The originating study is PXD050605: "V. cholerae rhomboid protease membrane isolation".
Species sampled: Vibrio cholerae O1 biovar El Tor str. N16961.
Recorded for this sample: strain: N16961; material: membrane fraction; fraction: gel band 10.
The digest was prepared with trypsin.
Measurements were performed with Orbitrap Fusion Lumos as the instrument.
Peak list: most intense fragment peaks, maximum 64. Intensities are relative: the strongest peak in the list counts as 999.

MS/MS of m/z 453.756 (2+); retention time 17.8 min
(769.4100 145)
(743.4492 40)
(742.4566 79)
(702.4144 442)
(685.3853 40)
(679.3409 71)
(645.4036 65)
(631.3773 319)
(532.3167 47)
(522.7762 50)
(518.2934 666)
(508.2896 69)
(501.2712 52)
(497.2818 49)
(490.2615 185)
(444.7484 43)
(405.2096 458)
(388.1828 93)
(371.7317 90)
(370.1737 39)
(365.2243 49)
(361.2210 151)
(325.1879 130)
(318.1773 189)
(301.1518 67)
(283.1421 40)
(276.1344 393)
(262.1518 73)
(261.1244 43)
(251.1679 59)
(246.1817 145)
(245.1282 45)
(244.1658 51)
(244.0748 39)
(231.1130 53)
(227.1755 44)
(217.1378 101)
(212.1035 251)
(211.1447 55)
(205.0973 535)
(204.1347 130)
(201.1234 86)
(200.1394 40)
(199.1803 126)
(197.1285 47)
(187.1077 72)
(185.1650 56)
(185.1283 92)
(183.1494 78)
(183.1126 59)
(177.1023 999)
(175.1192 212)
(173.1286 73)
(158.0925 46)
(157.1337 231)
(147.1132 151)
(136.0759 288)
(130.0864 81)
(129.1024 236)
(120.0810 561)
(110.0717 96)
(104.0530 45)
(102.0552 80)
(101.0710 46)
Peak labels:
  120.0810 imm(F)
  129.1024 y1-H2O
  130.0864 y1-NH3
  147.1132 y1
  157.1337 int(AI-CO)
  173.1286 int(IS-CO)
  177.1023 a2
  183.1126 int(IS-H2O)
  185.1283 int(AI)
  187.1077 y2-NH3
  199.1803 int(II-CO)
  201.1234 int(IS)
  204.1347 y2
  205.0973 b2
  227.1755 int(II)
  276.1344 b3
  301.1518 y3-NH3
  318.1773 y3
  388.1828 y4-NH3
  405.2096 y4
  444.7484 prec-H2O++
  501.2712 y5-NH3
  518.2934 y5
  631.3773 y6
  685.3853 y7-NH3
  702.4144 y7
Top hit: GFAIISNGK (prob. 0.99)
Formula: C41H67N11O12 | Share of listed intensity explained: 66% | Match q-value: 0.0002 | From protein: Elongation factor P-like protein (VC_1209, Q9KSP7) | Residues the ladder does not order: G1-F2